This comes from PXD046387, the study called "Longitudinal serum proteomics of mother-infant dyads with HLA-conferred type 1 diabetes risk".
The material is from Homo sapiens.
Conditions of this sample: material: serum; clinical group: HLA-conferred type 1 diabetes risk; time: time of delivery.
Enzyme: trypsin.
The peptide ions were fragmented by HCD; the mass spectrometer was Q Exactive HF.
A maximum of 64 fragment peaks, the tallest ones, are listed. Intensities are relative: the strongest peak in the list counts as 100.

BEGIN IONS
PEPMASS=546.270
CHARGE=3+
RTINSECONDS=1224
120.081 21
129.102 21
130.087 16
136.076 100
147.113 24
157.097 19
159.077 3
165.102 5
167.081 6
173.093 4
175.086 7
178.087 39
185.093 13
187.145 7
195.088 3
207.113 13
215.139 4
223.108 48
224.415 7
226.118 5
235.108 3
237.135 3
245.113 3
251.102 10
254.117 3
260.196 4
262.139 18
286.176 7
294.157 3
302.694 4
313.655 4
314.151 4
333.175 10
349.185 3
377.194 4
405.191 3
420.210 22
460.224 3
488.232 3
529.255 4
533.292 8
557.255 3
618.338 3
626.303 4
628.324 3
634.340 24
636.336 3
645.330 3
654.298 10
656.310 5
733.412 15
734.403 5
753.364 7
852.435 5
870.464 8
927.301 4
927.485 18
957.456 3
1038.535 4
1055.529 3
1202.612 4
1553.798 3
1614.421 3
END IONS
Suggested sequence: YSPSFQGHVTISADK, probability 99%
Formula: C73H109N19O24; Calculated mass: 1635.7893 Da; Intensity explained: 74%; Bonds covered: 13 of 14; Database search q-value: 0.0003; Source protein: Immunoglobulin heavy variable 5-10-1 (IGHV5-10-1, A0A0J9YXX1); Protein's organism: Homo sapiens
Peak annotations: 120.081 immonium F; 129.102 y1-H2O; 130.087 y1-NH3; 136.076 immonium Y; 147.113 y1; 157.097 int. SP-CO; 159.077 int. SA; 167.081 int. SP-H2O; 185.093 int. SP; 187.145 int. TI-CO; 195.088 int. GH; 207.113 int. SF-CO; 215.139 int. TI; 223.108 a2; 235.108 int. SF; 237.135 int. HV; 245.113 y2-NH3; 251.102 b2; 262.139 y2; 294.157 int. GHV; 333.175 y3; 420.210 y4; 533.292 y5; 634.340 y6; 645.330 y12++; 654.298 int. PSFQGH; 733.412 y7; 870.464 y8; 927.485 y9; 1038.535 y10-NH3; 1055.529 y10; 1202.612 y11